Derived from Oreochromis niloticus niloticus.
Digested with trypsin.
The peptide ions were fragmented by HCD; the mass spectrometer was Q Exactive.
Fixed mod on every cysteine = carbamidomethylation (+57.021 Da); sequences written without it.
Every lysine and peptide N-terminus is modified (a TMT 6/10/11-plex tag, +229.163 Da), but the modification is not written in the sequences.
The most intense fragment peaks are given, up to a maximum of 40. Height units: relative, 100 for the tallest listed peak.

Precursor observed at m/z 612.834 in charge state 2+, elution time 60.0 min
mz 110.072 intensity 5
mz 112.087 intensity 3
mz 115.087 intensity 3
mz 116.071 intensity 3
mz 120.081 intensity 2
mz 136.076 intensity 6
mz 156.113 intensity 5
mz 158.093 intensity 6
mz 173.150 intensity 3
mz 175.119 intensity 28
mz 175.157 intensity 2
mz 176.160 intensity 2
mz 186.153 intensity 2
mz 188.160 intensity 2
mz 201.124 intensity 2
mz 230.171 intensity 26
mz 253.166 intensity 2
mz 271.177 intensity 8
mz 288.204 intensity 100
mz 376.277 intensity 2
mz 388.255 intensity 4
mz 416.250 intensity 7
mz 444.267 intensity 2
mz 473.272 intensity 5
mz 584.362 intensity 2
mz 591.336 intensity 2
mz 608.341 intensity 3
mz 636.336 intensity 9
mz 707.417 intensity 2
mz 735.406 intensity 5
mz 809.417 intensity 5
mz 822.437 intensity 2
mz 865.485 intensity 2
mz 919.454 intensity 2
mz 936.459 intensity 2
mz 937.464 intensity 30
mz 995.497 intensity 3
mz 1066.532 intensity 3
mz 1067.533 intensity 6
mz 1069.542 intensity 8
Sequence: WGYVSDLR
Match confidence: 0.99
Modified residues: only the fixed ones | Chemical formula: C54[13C]4H86N13[15N]O15 | Calculated monoisotopic mass: 1223.6502 Da | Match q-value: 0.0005 | Source protein: Zgc:153704 (ptgdsl1, I3JKI5) | Location: 108-115 | Precursor neutral mass: 1223.653 Da | Specificity: one end was not made by the enzyme | Residues the ladder does not order: none
Fragment ions:
ion	m/z
Imm-R-NH3	112.087
Imm-Y	136.076
y(1)-NH3	158.093
y(1)	175.119
intact tag	230.171
y(2)-NH3	271.177
y(2)	288.204
a(1)	388.255
b(1)	416.250
b(2)	473.272
a(3)	608.341
b(3)	636.336
b(4)	735.406
y(7)	809.417
b(5)	822.437
b(6)-H2O	919.454
b(6)	937.464